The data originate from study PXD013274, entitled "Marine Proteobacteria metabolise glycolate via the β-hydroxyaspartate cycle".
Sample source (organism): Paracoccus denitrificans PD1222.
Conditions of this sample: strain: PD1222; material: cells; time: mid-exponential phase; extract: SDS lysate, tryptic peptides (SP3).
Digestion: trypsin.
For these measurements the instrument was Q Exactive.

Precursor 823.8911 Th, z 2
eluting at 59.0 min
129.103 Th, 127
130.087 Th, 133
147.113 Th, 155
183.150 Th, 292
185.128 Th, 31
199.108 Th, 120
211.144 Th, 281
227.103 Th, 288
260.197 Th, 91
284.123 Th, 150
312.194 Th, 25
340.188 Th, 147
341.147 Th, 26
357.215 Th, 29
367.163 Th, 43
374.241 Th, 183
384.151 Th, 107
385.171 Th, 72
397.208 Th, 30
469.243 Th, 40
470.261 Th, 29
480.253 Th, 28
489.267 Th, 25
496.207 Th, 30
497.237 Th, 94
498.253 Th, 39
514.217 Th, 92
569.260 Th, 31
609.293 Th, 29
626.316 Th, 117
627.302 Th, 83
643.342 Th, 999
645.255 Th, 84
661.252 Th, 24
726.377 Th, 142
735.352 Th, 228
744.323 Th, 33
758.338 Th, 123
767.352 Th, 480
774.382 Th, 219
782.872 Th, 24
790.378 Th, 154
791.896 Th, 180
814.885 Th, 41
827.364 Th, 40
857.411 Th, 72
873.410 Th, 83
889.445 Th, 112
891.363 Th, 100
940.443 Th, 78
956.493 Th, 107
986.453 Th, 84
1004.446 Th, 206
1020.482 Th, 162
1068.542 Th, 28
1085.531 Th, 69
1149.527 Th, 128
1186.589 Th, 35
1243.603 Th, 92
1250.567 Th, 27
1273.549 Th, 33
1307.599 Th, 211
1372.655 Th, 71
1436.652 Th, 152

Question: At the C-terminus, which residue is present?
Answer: Lysine, K.

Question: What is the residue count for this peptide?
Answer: 15 residues.

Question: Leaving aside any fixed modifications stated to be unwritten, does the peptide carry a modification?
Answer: Yes, record oxidation on M9.

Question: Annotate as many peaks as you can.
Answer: 147.113 = y1; 260.197 = y2; 374.241 = y3; 489.267 = y4; 643.342 = y6; 790.378 = y7; 889.445 = y8; 1020.482 = y9; 1149.527 = y10; 1250.567 = y11; 1307.599 = y12; 1436.652 = y13; 767.352 = y14^2; 211.144 = b2; 340.188 = b3; 397.208 = b4; 498.253 = b5; 627.302 = b6; 758.338 = b7; 857.411 = b8; 1004.446 = b9; 1273.549 = b12; 129.103 = y1-H2O; 130.087 = y1-NH3; 357.215 = y3-NH3; 626.316 = y6-NH3; 726.377 = y7-CH4SO; 956.493 = y9-CH4SO; 1085.531 = y10-CH4SO; 1243.603 = y12-CH4SO; 735.352 = y14-CH4SO^2; 609.293 = b6-H2O; 940.443 = b9-CH4SO; 183.150 = a2; 312.194 = a3; 470.261 = a5; 791.896 = precursor-CH4SO^2; 814.885 = precursor-H2O^2; 199.108 = int(PE-CO); 227.103 = int(PE); 284.123 = int(PEG); 384.151 = int(PGDN); 385.171 = int(PEGT); 497.237 = int(PGDNL); 514.217 = int(PEGTE); 645.255 = int(PEGTEM)

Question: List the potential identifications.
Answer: LPEGTEMVM(ox)PGDNLK - 99%

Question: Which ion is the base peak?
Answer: The annotation at m/z 643.342 is y6, which stands for the last 6 residues (PGDNLK), charge 1+.

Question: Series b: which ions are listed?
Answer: b2, b3, b4, b5, b6, b7, b8, b9 and b12.

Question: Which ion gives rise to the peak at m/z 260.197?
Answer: m/z 260.197 is y2: the last 2 residues (LK), charge 1+.